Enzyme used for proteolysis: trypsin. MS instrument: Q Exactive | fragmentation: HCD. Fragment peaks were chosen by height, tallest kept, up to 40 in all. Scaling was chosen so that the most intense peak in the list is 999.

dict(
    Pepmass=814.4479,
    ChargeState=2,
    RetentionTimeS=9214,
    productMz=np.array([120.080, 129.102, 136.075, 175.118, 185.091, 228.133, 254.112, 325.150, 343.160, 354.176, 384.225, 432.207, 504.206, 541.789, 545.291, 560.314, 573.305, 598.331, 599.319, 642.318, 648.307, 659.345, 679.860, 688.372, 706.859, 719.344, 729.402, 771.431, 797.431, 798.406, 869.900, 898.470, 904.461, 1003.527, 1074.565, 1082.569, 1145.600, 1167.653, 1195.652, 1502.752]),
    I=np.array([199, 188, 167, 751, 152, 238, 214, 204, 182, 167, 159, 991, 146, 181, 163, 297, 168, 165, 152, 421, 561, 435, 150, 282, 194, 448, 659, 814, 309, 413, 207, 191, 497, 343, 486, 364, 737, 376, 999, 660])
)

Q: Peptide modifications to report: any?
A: The answer is yes: carbamidomethylation on K9.

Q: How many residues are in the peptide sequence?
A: Peptide length = 16 residues.

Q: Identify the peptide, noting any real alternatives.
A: GVLNVAAVK[Carbamidomethyl]APGFGDR, probability 0.90

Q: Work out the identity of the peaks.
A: 120.080 F immonium, 129.102 a2, 175.118 y1, 384.225 b4, 573.305 y11++, 648.307 y6, 679.860 y13++, 719.344 y7, 904.461 y8, 1003.527 y9, 1074.565 y10, 1145.600 y11

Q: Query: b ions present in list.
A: b4.

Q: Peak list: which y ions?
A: y1, y6, y7, y8, y9, y10, y11 and y13.